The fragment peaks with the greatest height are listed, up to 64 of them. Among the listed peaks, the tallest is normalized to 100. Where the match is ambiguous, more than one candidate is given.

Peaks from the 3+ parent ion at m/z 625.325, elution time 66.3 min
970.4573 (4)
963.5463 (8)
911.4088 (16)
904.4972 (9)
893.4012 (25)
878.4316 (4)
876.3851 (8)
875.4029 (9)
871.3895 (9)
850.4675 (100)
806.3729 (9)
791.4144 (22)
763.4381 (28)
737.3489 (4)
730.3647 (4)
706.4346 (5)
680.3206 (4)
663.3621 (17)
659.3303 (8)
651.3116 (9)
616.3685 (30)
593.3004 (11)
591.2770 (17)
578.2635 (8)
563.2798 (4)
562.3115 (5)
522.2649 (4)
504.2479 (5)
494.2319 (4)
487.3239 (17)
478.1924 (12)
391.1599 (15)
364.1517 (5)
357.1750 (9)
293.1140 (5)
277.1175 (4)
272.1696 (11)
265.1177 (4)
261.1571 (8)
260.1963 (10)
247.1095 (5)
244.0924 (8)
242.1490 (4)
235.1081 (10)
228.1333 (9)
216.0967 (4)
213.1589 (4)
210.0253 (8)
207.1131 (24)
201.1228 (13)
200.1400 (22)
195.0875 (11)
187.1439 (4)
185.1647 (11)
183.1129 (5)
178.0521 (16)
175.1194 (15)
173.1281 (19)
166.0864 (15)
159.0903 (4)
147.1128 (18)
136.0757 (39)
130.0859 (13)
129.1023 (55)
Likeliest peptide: GHGELVYDVLQTVC(+57.02)KR (99%)
Modifications: carbamidomethylation on C14; Calculated monoisotopic mass: 1872.9516 Da; Intensity explained: 18%; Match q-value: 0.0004; Protein: Triokinase/FMN cyclase (DPMN_087495, A0A9D4QWY6); Protein's organism: Dreissena polymorpha
Explained peaks: 136.0757 -> immonium Y | 175.1194 -> y1 | 195.0875 -> b2 | 494.2319 -> b5 | 562.3115 -> y4 | 593.3004 -> b6 | 663.3621 -> y5 | 791.4144 -> y6 | 871.3895 -> b8 | 904.4972 -> y7 | 970.4573 -> b9

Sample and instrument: Sample: Dreissena polymorpha. Proteolytic enzyme: trypsin. Mass spectrometer used: Q Exactive HF.